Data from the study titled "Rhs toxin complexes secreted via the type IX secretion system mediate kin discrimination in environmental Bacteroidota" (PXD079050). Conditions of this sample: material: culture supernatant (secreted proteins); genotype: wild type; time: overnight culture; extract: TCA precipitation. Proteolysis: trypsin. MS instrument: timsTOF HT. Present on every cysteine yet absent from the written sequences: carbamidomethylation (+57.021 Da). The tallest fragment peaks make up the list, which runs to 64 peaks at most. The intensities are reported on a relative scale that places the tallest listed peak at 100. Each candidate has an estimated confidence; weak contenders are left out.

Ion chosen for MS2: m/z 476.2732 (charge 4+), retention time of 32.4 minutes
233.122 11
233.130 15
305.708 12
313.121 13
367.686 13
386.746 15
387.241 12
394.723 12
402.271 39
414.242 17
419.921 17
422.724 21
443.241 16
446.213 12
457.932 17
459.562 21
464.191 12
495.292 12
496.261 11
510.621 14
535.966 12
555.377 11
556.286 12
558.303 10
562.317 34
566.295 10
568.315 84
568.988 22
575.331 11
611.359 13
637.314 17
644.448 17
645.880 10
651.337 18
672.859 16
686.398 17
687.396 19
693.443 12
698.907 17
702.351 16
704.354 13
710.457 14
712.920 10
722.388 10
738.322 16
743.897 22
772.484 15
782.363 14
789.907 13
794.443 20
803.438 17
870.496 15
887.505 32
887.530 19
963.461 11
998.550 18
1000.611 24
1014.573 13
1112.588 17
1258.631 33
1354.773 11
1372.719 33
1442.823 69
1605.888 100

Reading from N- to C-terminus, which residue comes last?
The residue is lysine (K).

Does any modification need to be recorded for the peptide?
None to report.

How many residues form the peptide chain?
Its length is 17 residues.

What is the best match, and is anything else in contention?
AKPYANKEIDELKALAK
Confidence: 0.99
Not ruled out: n/a

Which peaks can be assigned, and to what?
| m/z | ion |
|---|---|
| 386.746 | y7^2 |
| 402.271 | y4 |
| 419.921 | y11^3 |
| 457.932 | y12^3 |
| 535.966 | y14^3 |
| 562.317 | b15^3 |
| 568.315 | y15^3 |
| 686.398 | y12^2 |
| 712.920 | y13-H2O^2 |
| 772.484 | y7 |
| 794.443 | y14-H2O^2 |
| 803.438 | y14^2 |
| 870.496 | y8-NH3 |
| 887.530 | y8 |
| 998.550 | b9-NH3 |
| 1000.611 | y9 |
| 1112.588 | b10-H2O |
| 1354.773 | y12-NH3 |
| 1372.719 | b12 |
| 1442.823 | y13 |
| 1605.888 | y14 |

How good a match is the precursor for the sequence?
+0.8 ppm, based on a calculated m/z of 476.2728.

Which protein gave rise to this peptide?
oligopeptidase A (D1632_06340, A0A3M7LB48), residues 304 to 320 (shared; other genes: 1).

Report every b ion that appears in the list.
b12 and b15.